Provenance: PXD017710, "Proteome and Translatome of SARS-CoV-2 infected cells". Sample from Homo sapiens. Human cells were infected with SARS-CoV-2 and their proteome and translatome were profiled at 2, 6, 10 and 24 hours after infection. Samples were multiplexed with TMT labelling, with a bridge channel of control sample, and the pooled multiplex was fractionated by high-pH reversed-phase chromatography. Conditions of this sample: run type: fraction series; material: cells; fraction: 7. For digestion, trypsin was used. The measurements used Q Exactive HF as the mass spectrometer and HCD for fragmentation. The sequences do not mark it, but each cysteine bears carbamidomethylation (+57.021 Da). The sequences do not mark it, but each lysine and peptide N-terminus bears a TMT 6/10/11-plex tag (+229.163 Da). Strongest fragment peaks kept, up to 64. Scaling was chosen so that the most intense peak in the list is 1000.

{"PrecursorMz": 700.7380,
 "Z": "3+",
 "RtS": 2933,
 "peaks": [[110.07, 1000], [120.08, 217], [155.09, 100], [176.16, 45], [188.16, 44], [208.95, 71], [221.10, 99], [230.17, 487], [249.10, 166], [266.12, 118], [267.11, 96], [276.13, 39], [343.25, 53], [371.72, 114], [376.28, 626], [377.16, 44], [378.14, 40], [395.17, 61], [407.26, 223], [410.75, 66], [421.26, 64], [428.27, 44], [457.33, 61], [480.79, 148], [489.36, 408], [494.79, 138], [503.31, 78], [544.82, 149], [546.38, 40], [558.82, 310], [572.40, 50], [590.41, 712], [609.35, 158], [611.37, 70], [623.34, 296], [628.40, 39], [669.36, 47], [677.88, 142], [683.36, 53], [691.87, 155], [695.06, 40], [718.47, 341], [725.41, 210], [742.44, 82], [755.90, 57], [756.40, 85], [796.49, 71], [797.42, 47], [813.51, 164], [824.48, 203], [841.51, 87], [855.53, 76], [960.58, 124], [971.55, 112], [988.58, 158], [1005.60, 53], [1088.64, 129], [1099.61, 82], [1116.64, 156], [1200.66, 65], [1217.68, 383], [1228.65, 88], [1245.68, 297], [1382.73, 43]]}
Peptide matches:
1) LRENVFQEHQTLK (0.99)
Formula: C88[13C]8H156N24[15N]2O26; Calculated mass: 2099.1893 Da; Precursor mass error: +1.4 ppm; Bond coverage: 11 of 12; Protein: Src substrate cortactin (CTTN, Q14247); Measured neutral mass: 2099.192 Da; Order taken from the database: R2-E3
Annotated peaks: 376.28 [y1]; 489.36 [y2]; 590.41 [y3]; 718.47 [y4]; 855.53 [y5]; 428.27 [y5^2]; 343.25 [b1]; 628.40 [b3]; 742.44 [b4]; 371.72 [b4^2]; 841.51 [b5]; 421.26 [b5^2]; 988.58 [b6]; 494.79 [b6^2]; 1116.64 [b7]; 558.82 [b7^2]; 1245.68 [b8]; 623.34 [b8^2]; 1382.73 [b9]; 691.87 [b9^2]; 755.90 [b10^2]; 572.40 [y3-H2O]; 611.37 [b3-NH3]; 725.41 [b4-NH3]; 824.48 [b5-NH3]; 971.55 [b6-NH3]; 1099.61 [b7-NH3]; 1228.65 [b8-NH3]; 683.36 [b9-NH3^2]; 797.42 [b11-H2O^2]; 813.51 [a5]; 960.58 [a6]; 1088.64 [a7]; 1217.68 [a8]; 695.06 [p-NH3^3]; 249.10 [int(EH-H2O)]; 266.12 [int(HQ)]; 267.11 [int(EH)]; 276.13 [int(FQ)]; 377.16 [int(QEH-H2O)]; 395.17 [int(QEH)]; 110.07 [immonium H]; 120.08 [immonium F]; 230.17 [intact tag]; 756.40 [b10^2 isotope]